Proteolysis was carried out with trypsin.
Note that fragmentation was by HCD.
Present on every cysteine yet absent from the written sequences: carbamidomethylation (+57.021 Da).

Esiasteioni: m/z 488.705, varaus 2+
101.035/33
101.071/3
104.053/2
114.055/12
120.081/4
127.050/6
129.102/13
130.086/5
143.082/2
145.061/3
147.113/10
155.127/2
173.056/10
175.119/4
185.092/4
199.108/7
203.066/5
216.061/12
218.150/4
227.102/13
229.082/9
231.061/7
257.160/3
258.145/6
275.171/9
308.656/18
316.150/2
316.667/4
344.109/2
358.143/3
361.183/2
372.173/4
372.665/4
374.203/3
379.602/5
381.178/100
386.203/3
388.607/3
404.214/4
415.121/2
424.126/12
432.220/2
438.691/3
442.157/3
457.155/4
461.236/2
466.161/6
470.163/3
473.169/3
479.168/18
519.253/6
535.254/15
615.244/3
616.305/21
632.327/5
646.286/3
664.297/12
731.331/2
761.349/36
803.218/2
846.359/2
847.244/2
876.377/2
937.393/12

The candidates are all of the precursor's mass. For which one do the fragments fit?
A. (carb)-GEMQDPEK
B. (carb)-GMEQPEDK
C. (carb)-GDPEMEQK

Candidate C, (carb)-GDPEMEQK. Tally of matched b and y ions: 6 for A, 6 for B and 12 for C.

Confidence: confident, 99%
Peak labels: 101.035 b1+ | 101.071 imm(Q) | 104.053 imm(M) | 129.102 y1-H2O+ | 130.086 y1-NH3+ | 147.113 y1+ | 199.108 internal PE-CO | 216.061 b2+ | 227.102 internal PE | 257.160 y2-H2O+ | 258.145 y2-NH3+ | 275.171 y2+ | 358.143 internal PEM | 372.173 y6-H2O++ | 372.665 y6-NH3++ | 381.178 y6++ | 386.203 y3-H2O+ | 404.214 y3+ | 438.691 y7++ | 442.157 b4+ | 473.169 internal DPEM | 535.254 y4+ | 615.244 internal PEMEQ | 646.286 y5-H2O+ | 664.297 y5+ | 761.349 y6+ | 876.377 y7+